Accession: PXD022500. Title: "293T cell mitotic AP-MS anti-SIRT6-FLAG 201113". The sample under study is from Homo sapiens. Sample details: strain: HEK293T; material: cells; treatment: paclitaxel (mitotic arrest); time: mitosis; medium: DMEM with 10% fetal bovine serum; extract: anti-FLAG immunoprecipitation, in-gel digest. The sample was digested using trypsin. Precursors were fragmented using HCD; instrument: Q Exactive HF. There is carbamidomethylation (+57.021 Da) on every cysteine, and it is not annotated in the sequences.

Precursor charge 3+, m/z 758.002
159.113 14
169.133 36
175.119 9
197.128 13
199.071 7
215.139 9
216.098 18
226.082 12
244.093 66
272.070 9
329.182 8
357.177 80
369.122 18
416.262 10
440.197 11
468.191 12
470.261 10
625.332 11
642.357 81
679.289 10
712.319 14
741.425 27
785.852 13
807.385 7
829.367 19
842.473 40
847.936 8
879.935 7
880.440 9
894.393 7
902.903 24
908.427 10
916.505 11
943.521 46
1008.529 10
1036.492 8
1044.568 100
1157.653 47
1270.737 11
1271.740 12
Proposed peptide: CQ(-nh3)PVFSFGNSEQTKDENSSK (fair, 75%)
Fragment assignments:
272.07	b2
369.12	b3
440.20	a4
468.19	b4
679.29	y6
712.32	y13^2+
785.85	y14^2+
807.39	y7
829.37	y15^2+
894.39	y16-NH3^2+
902.90	y16^2+
908.43	y8
1036.49	y9